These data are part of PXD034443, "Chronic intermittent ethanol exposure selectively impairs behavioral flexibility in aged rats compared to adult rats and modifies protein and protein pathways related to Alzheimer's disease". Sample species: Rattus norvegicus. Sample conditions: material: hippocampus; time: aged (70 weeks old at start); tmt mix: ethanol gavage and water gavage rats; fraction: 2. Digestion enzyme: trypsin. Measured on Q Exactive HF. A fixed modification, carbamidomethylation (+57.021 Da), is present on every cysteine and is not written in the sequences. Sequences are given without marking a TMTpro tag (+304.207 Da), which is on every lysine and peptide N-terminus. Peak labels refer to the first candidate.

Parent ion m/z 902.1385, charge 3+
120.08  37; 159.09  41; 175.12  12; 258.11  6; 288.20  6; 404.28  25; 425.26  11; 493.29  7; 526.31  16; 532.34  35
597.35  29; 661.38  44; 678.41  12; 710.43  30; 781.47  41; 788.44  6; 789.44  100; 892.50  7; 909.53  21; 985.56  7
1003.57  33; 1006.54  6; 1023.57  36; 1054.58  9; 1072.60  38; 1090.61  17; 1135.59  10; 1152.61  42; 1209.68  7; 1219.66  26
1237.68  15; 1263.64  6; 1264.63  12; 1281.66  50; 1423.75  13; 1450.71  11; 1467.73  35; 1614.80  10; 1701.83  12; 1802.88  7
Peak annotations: [(120.08, "F immonium"), (159.09, "W immonium"), (175.12, "y1"), (258.11, "int QE"), (288.20, "y2"), (404.28, "b1"), (425.26, "y3"), (526.31, "y4"), (532.34, "b2"), (597.35, "y5"), (661.38, "b3"), (710.43, "y6"), (781.47, "y7"), (789.44, "b4"), (892.50, "y8-NH3"), (909.53, "y8"), (985.56, "b6-H2O"), (1003.57, "b6"), (1006.54, "y9-NH3"), (1023.57, "y9"), (1072.60, "b7-H2O"), (1090.61, "b7"), (1135.59, "y10-NH3"), (1152.61, "y10"), (1209.68, "a8"), (1219.66, "b8-H2O"), (1237.68, "b8"), (1263.64, "y11-H2O"), (1264.63, "y11-NH3"), (1281.66, "y11"), (1423.75, "b9"), (1450.71, "y12-NH3"), (1467.73, "y12"), (1614.80, "y13"), (1701.83, "y14"), (1802.88, "y15")]
Interpretation: VQEQLTSFWEENQALATHIR
Estimated confidence: almost certain, 99%
Mods: only the fixed ones
Mass error: -0.2 ppm
Bonds covered: 19 of 19
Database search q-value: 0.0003